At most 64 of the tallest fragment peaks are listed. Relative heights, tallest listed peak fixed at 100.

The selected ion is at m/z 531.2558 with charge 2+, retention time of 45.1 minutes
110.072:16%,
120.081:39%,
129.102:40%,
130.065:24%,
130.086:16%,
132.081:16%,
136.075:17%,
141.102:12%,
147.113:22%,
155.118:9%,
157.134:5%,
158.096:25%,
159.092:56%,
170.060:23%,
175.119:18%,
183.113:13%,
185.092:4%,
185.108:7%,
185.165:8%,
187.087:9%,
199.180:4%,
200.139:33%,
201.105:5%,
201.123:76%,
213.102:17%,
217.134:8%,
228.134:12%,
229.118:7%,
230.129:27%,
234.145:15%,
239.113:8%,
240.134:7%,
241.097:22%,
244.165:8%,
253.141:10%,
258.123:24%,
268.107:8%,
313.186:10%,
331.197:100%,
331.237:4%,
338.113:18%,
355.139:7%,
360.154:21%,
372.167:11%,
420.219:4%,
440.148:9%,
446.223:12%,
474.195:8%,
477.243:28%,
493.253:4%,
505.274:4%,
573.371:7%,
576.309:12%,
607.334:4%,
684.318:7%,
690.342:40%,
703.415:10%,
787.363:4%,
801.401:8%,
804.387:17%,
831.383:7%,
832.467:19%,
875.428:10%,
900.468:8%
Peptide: WANPFDPSK [0.99]
Modified residues: none
Precursor mass error: -0.7 ppm
Intensity explained: 45%
Cleavages seen: 7 of 8
Taxon: Homo sapiens
Observed mass: 1060.497 Da
Marked peaks:
m/z 120.081: imm(F)
m/z 129.102: y1-H2O
m/z 130.086: y1-NH3
m/z 147.113: y1
m/z 159.092: imm(W)
m/z 230.129: a2
m/z 234.145: y2
m/z 258.123: b2
m/z 313.186: y3-H2O
m/z 331.197: y3
m/z 355.139: b3-NH3
m/z 360.154: internal-PFD
m/z 372.167: b3
m/z 446.223: y4
m/z 474.195: internal-NPFD
m/z 690.342: y6
m/z 787.363: y7-NH3
m/z 804.387: y7
m/z 875.428: y8

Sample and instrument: The biological source of the sample is Homo sapiens. Fragmentation = HCD.